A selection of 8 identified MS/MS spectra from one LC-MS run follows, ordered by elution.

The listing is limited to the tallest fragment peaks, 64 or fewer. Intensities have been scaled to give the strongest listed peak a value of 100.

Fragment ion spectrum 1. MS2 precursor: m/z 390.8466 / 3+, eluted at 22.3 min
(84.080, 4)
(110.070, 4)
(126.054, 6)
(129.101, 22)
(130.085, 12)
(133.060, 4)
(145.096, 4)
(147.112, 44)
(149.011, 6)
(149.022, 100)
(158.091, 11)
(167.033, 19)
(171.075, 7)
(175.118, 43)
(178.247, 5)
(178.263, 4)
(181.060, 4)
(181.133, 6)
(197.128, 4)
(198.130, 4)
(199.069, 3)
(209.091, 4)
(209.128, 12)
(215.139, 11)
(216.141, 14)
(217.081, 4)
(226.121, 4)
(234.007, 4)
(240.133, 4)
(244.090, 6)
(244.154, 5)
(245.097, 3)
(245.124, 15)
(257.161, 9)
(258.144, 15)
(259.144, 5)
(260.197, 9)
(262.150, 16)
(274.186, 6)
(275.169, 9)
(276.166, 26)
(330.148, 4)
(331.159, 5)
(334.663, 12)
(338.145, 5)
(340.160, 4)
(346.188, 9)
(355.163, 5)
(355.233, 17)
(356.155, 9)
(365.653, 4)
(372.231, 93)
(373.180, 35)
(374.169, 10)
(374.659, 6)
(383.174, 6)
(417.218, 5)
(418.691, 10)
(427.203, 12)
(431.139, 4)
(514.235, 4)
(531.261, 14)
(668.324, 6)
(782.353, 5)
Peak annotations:
175.118 → y1
417.218 → y3
531.261 → y4
668.324 → y5
334.663 → y5^2+
427.203 → y7^2+
217.081 → b2
158.091 → y1-NH3
514.235 → y4-NH3
383.174 → y6-NH3^2+
418.691 → y7-NH3^2+
199.069 → b2-H2O
110.070 → imm. H
Suggested sequence: ESTANHNNQR (prob. 99%)
Cleavages seen: 6 of 9

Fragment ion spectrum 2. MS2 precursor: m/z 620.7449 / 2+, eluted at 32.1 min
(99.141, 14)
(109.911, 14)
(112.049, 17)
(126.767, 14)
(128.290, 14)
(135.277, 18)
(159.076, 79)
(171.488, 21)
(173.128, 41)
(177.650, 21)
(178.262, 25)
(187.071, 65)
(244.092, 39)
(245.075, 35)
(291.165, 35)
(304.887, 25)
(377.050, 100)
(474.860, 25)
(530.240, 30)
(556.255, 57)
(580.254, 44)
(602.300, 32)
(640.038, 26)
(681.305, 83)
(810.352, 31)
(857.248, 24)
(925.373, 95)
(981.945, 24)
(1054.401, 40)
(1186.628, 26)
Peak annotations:
291.165 → y3
580.254 → y6
681.305 → y7
810.352 → y8
925.373 → y9
1054.401 → y10
187.071 → b2
159.076 → a2
245.075 → internal-ED
Suggested sequence: DAEDETSSDGSK (prob. 99%)
Cleavages seen: 6 of 11

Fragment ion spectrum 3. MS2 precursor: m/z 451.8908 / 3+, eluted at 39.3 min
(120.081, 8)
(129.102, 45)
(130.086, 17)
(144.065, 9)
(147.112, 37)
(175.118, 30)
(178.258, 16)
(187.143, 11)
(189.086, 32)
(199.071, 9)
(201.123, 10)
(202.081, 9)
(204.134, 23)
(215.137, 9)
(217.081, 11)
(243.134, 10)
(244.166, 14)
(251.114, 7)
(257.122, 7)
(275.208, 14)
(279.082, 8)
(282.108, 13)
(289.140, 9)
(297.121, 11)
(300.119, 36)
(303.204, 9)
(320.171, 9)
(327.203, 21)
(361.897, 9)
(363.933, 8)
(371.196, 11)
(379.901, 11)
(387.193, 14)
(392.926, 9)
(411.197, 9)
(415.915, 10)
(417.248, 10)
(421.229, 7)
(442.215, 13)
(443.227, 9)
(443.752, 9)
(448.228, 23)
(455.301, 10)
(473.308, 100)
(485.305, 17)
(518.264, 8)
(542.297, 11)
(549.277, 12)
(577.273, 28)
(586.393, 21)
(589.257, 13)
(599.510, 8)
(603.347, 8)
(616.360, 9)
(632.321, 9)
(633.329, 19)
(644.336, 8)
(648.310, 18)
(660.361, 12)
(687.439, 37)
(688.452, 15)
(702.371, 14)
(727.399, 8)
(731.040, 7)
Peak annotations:
147.112 → y1
204.134 → y2
303.204 → y3
320.171 → b2
448.228 → b3
577.273 → b4
289.140 → b4^2+
648.310 → b5
129.102 → y1-H2O
130.086 → y1-NH3
542.297 → y5-NH3
549.277 → a4
Suggested sequence: RYQEAM[+15.9949]QQVGK (prob. 99%)
Cleavages seen: 7 of 10

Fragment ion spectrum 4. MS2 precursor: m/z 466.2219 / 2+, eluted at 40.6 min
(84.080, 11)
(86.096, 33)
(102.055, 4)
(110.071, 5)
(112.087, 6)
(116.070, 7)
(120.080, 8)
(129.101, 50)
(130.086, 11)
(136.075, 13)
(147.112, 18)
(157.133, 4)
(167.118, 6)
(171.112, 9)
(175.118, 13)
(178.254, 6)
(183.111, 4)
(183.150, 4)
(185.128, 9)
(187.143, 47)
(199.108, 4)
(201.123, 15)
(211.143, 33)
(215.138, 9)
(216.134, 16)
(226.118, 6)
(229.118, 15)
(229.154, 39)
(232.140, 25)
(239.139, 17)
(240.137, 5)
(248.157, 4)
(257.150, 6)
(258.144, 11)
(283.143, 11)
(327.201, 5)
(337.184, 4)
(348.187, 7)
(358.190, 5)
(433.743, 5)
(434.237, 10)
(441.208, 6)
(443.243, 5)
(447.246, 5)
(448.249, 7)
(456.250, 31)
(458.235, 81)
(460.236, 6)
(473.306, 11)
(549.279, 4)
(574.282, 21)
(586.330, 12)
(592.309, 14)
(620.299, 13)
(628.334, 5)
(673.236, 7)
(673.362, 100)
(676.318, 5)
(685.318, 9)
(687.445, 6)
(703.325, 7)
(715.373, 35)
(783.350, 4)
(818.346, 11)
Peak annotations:
147.112 → y1
348.187 → y3
574.282 → y5
703.325 → y6
818.346 → y7
229.118 → b2
129.101 → y1-H2O
130.086 → y1-NH3
685.318 → y6-H2O
201.123 → a2
84.080 → imm. K-NH3
86.096 → imm. L/I
102.055 → imm. E
Suggested sequence: LDEPESNK (prob. 98%)
Cleavages seen: 5 of 7

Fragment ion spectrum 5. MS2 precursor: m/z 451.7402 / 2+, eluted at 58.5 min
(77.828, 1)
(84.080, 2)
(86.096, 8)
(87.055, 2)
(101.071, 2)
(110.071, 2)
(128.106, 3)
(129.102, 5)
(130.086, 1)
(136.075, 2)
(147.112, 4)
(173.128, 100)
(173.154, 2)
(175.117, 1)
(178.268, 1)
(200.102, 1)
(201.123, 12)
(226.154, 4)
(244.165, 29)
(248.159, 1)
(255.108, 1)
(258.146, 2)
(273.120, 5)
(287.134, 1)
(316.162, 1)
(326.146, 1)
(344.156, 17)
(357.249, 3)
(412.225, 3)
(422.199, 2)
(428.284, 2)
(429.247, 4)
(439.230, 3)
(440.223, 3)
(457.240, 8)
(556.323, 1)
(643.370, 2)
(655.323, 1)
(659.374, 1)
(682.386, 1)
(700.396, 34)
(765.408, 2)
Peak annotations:
147.112 → y1
248.159 → y2
765.408 → y7
655.323 → b6
129.102 → y1-H2O
130.086 → y1-NH3
84.080 → imm. K-NH3
86.096 → imm. L/I
110.071 → imm. H
Suggested sequence: HGFELATK (prob. 90%)
Cleavages seen: 3 of 7

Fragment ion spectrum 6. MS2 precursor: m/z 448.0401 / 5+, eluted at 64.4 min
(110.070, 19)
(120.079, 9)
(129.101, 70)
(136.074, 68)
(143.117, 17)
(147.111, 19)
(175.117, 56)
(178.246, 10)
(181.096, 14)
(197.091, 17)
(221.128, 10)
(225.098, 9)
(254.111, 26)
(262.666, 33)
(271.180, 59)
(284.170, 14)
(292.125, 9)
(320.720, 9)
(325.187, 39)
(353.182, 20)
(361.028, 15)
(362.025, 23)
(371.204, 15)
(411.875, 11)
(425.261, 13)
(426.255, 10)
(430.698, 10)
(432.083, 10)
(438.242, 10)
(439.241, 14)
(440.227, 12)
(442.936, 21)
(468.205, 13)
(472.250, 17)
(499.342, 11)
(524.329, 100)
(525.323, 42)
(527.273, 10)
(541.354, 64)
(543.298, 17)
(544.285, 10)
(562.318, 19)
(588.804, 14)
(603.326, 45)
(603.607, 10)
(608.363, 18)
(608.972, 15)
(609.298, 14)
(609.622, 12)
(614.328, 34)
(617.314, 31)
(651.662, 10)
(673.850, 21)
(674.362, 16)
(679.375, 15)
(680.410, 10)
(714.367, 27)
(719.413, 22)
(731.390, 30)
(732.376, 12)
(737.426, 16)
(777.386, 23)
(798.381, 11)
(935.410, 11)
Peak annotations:
147.111 → y1
284.170 → y2
371.204 → y3
472.250 → y4
543.298 → y5
614.328 → y6
777.386 → y7
608.972 → y16^3+
673.850 → b12^2+
651.662 → b18^3+
129.101 → y1-H2O
798.381 → y14-H2O^2+
143.117 → a2
110.070 → imm. H
136.074 → imm. Y
Suggested sequence: IGLKPNDDDKLHLYAATSHK (prob. 90%)
Cleavages seen: 9 of 19

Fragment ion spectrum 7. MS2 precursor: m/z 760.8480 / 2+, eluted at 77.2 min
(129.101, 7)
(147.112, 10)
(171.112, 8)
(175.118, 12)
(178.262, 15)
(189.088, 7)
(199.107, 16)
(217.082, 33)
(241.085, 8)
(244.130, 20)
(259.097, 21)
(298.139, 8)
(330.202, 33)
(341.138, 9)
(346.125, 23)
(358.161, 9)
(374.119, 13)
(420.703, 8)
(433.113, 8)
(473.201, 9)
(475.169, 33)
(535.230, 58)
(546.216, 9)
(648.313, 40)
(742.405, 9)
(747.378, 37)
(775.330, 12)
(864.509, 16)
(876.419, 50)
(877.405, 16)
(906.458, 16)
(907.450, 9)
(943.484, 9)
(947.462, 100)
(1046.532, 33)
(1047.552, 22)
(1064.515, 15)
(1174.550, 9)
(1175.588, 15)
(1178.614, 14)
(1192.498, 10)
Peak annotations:
175.118 → y1
535.230 → y4
648.313 → y5
747.378 → y6
876.419 → y7
947.462 → y8
1046.532 → y9
217.082 → b2
346.125 → b3
475.169 → b4
189.088 → a2
171.112 → internal-VA
358.161 → internal-EEV
374.119 → internal-DEE
Suggested sequence: TDEEVAEVIGC[+71.0371]ER (prob. 90%)

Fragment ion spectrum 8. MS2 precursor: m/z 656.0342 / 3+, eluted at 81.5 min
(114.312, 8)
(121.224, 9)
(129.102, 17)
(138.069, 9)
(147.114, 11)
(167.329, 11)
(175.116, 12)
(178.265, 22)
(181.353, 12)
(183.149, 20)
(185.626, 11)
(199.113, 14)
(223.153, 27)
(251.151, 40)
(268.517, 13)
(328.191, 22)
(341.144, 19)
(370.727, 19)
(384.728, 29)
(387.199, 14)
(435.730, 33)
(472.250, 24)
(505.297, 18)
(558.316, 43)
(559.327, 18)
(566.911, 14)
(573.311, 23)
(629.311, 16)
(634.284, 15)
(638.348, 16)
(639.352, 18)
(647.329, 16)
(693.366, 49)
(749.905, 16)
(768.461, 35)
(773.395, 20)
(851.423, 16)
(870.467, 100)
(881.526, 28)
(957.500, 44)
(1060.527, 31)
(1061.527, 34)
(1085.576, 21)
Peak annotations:
175.116 → y1
472.250 → y4
870.467 → y8
435.730 → y8^2+
957.500 → y9
1085.576 → y10
251.151 → b2
558.316 → b5
328.191 → b6^2+
768.461 → b7
384.728 → b7^2+
881.526 → b8
505.297 → b9^2+
223.153 → a2
Suggested sequence: HLHGLPILQSPSLTPAER (prob. 99%)
Cleavages seen: 9 of 17

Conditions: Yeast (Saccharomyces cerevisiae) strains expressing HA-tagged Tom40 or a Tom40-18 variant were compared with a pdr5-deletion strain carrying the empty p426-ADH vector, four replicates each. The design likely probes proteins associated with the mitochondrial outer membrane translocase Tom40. Sample details: organism: Saccharomyces cerevisiae. The peptides come from proteins digested with trypsin. Peptide fragmentation: HCD.